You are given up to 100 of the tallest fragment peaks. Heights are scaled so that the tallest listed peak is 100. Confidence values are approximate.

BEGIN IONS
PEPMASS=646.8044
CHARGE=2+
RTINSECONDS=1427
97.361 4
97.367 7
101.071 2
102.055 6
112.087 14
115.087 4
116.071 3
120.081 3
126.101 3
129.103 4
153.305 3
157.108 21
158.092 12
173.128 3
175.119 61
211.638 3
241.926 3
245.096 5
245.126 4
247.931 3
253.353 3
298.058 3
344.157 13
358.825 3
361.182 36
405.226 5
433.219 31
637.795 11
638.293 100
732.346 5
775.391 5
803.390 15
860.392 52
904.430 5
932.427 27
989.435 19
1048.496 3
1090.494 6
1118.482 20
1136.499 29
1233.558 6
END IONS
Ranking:
1. RFEPAMAEGER 99%
PTMs: none; Explained intensity: 88%; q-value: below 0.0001; From protein: Glycerol kinase (glpK, A1BAA6); Protein positions: 467-477; Measured neutral mass: 1291.594 Da
Peak identities: 102.055 is imm. E; 112.087 is imm. R-NH3; 120.081 is imm. F; 157.108 is y1-H2O; 158.092 is y1-NH3; 175.119 is y1; 344.157 is y3-NH3; 361.182 is y3; 405.226 is a3; 433.219 is b3; 637.795 is parent-H2O++; 638.293 is parent-NH3++; 732.346 is b6; 775.391 is a7; 803.390 is b7; 860.392 is y8; 904.430 is a8; 932.427 is b8; 989.435 is b9; 1090.494 is a10; 1118.482 is b10; 1136.499 is y10

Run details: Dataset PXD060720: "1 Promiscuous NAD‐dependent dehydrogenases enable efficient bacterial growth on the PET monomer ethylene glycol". The sample was obtained from Paracoccus denitrificans SD1. Conditions of this sample: material: cells. The enzyme used for digestion was trypsin. Acquisition details: instrument Orbitrap Exploris 480, fragmentation HCD.